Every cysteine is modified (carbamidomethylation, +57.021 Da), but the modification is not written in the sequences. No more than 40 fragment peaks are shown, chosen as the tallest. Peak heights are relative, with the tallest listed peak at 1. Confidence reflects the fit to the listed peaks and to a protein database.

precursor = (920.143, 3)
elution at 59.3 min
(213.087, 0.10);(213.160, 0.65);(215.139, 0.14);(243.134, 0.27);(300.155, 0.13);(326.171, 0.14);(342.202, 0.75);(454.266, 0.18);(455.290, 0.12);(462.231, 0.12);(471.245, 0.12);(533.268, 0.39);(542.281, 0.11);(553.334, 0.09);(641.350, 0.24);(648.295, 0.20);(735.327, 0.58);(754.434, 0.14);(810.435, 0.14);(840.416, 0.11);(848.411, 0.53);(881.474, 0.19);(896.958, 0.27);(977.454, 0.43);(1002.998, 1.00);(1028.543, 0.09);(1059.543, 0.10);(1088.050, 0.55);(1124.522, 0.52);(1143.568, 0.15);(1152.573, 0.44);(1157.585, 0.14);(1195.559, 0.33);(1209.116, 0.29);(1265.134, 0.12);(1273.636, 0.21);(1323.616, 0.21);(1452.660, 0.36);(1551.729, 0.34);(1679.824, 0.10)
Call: VLEIEGLPDLKVEQAFELSDASAER
ID confidence: firm
Lower-ranked matches: none in contention
Elemental formula: C121H196N30O43; Share of listed intensity explained: 92%; Bonds covered: 19 of 24; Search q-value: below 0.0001; Species: Cupriavidus necator
Fragment assignments: y4 = 462.23, y5 = 533.27, y6 = 648.30, y7 = 735.33, y8 = 848.41, y9 = 977.45, y10 = 1124.52, y11 = 1195.56, y12 = 1323.62, y13 = 1452.66, y14 = 1551.73, y15 = 1679.82, y15²⁺ = 840.42, y16²⁺ = 896.96, y18²⁺ = 1003.00, y19²⁺ = 1059.54, y20²⁺ = 1088.05, y21²⁺ = 1152.57, y22²⁺ = 1209.12, y23²⁺ = 1273.64, b2 = 213.16, b3 = 342.20, b4 = 455.29, b6 = 641.35, b7 = 754.43, y21-H2O²⁺ = 1143.57, int(PD) = 213.09, int(LE-CO) = 215.14, int(LE) = 243.13, int(IEG) = 300.16, int(LPD) = 326.17, int(PDLK) = 454.27, int(PDLKV) = 553.33

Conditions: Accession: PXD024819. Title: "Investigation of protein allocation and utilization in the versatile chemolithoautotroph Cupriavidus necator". Sample from Cupriavidus necator H16. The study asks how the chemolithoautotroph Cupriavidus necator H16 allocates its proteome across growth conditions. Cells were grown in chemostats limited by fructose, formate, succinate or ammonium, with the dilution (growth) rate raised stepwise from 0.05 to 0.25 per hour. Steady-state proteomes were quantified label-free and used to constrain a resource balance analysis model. Experimental condition: strain: H16 (DSM 428); genome: GCA_000009285.2; material: whole cells; setting: chemostat steady state; medium: minimal medium, ammonium limitation (fructose carbon source); dilution rate: 0.20 per hour. Proteolysis was carried out with trypsin. Fragmentation: HCD; instrument: Q Exactive HF.